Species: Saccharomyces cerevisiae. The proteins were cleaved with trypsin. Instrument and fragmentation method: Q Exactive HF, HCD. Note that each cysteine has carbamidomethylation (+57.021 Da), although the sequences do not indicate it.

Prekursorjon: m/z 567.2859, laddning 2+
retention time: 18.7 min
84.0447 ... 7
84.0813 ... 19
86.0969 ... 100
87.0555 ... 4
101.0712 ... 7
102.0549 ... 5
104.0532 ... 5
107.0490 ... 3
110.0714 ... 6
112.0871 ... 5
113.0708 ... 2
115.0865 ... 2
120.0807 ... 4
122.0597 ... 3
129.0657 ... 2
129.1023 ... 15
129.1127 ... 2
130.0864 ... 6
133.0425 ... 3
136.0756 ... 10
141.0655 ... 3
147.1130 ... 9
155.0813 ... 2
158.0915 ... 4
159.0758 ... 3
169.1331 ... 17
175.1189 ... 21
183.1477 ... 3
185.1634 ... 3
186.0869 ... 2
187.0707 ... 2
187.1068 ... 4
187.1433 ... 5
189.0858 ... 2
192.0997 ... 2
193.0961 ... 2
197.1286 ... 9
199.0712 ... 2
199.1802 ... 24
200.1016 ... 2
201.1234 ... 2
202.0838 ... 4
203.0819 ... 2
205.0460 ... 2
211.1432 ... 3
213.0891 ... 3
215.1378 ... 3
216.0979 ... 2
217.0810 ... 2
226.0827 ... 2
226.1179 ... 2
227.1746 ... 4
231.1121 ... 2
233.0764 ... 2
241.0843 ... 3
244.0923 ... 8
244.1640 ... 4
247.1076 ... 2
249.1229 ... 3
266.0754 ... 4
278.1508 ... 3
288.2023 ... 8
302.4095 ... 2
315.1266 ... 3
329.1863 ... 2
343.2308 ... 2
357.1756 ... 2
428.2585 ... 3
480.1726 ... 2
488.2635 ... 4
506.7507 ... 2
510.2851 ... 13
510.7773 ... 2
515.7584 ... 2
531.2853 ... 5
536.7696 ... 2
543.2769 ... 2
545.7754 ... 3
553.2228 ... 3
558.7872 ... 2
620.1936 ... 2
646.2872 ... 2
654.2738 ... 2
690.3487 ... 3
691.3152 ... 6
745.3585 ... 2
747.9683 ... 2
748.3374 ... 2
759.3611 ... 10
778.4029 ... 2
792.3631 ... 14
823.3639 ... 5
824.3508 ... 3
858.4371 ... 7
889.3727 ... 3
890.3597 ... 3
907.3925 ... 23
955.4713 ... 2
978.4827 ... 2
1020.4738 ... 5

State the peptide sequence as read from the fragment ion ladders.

The 2+ precursor ion, m/z 567.2859, has neutral mass 1132.557 Da.

In the y series, reading runs from the C-terminus and begins at water plus a proton (19.018):
y1 175.1189: +156.1011 = R
y2 288.2023: +113.0834 = L/I
y4 531.2853: +243.0830 = a gap that may be D + Q, or E + N, or G + W (this step gives no order)
y5 691.3152: +160.0299 = C(+57.02)
y6 792.3631: +101.0479 = T
y7 907.3925: +115.0294 = D
y8 1020.4738: +113.0813 = L/I
Subtracting the last y ion from MH+: 113.09 = L/I

Putting the steps together: LLDTC[gap 243.0830]LR. This is not a full sequence. L = Leu or Ile.

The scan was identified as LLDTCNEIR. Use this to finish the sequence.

243.0830 = NE (calculated 243.086)
Its calculated mass is 1132.555 Da, and the precursor gives 1132.557.

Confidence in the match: very strong
Fragment annotation: 175.12 [y1] | 288.20 [y2] | 531.29 [y4] | 691.32 [y5] | 792.36 [y6] | 907.39 [y7] | 1020.47 [y8] | 227.17 [b2] | 158.09 [y1-NH3] | 889.37 [y7-H2O] | 890.36 [y7-NH3] | 199.18 [a2] | 357.18 [NEI internal] | 84.04 [E-H2O immonium] | 86.10 [L/I immonium] | 87.06 [N immonium] | 102.05 [E immonium] | 112.09 [R-NH3 immonium] | 129.11 [R immonium] | 133.04 [C(cam) immonium]